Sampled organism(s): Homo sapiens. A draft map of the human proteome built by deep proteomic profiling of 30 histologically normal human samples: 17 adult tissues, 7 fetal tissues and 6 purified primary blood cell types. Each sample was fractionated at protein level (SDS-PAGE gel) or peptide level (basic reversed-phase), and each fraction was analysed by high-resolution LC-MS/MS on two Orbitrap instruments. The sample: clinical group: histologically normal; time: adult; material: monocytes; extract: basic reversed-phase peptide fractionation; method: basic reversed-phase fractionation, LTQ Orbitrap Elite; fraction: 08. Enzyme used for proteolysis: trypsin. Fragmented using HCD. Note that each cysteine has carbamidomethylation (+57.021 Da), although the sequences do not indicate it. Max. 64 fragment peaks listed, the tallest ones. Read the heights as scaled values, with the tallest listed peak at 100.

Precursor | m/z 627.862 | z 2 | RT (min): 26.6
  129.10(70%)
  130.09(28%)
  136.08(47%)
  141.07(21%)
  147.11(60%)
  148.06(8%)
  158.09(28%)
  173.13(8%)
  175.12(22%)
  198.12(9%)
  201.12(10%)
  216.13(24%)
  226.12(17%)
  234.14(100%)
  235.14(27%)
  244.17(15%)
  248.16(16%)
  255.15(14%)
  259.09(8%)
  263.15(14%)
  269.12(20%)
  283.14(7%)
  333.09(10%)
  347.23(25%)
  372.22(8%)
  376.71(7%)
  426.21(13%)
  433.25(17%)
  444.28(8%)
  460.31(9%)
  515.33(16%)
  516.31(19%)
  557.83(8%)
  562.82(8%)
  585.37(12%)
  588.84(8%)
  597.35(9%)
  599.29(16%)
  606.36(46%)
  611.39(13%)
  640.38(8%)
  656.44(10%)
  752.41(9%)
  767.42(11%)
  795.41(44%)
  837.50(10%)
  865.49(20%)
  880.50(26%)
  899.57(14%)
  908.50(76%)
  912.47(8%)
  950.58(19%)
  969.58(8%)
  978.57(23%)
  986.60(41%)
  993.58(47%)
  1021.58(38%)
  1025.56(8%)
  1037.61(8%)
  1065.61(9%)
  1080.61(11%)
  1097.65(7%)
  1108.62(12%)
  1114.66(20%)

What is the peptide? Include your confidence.
[Carbamyl]-PQSSRPVLLSK
Assignment confidence: very strong, 99%
Not ruled out: none

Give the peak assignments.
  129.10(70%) y1-H2O
  130.09(28%) y1-NH3
  136.08(47%) unknown
  141.07(21%) b1
  147.11(60%) y1
  148.06(8%) unknown
  158.09(28%) unknown
  173.13(8%) internal-LS-CO
  175.12(22%) unknown
  198.12(9%) unknown
  201.12(10%) internal-LS
  216.13(24%) y2-H2O
  226.12(17%) unknown
  234.14(100%) y2
  235.14(27%) unknown
  244.17(15%) unknown
  248.16(16%) unknown
  255.15(14%) unknown
  259.09(8%) unknown
  263.15(14%) unknown
  269.12(20%) b2
  283.14(7%) unknown
  333.09(10%) unknown
  347.23(25%) y3
  372.22(8%) unknown
  376.71(7%) unknown
  426.21(13%) unknown
  433.25(17%) unknown
  444.28(8%) unknown
  460.31(9%) y4
  515.33(16%) unknown
  516.31(19%) unknown
  557.83(8%) y10^2+
  562.82(8%) unknown
  585.37(12%) unknown
  588.84(8%) unknown
  597.35(9%) unknown
  599.29(16%) b5
  606.36(46%) unknown
  611.39(13%) unknown
  640.38(8%) unknown
  656.44(10%) y6
  752.41(9%) unknown
  767.42(11%) a7
  795.41(44%) b7
  837.50(10%) unknown
  865.49(20%) unknown
  880.50(26%) a8
  899.57(14%) y8
  908.50(76%) b8
  912.47(8%) unknown
  950.58(19%) unknown
  969.58(8%) y9-NH3
  978.57(23%) unknown
  986.60(41%) y9
  993.58(47%) a9
  1021.58(38%) b9
  1025.56(8%) unknown
  1037.61(8%) unknown
  1065.61(9%) unknown
  1080.61(11%) a10
  1097.65(7%) unknown
  1108.62(12%) b10
  1114.66(20%) y10